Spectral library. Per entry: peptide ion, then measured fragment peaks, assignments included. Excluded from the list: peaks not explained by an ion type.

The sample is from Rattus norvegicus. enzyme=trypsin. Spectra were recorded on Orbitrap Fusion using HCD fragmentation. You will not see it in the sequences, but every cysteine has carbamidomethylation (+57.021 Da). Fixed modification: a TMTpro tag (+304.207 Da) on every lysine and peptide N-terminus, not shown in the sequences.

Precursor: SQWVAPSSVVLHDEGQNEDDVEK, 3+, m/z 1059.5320
876.489 | 100 [b5]
805.453 | 66 [b4]
451.320 | 52 [y1]
706.384 | 52 [b3]
520.305 | 34 [b2]
305.215 | 29 [intact tag]
679.431 | 28 [y3]
580.363 | 25 [y2]
392.247 | 18 [b1]
794.458 | 16 [y4]
678.389 | 15 [a3]
859.894 | 15 [y12++]
1345.745 | 13 [b10]
366.177 | 13 [internal-LHD]
909.484 | 12 [y5]
470.260 | 11 [internal-PSSVV]
1319.633 | 11 [y9-H2O]
1337.648 | 10 [y9]
1152.568 | 10 [y7]
371.193 | 10 [internal-PSSV]
1038.527 | 9 [y6]
Confidence: 99%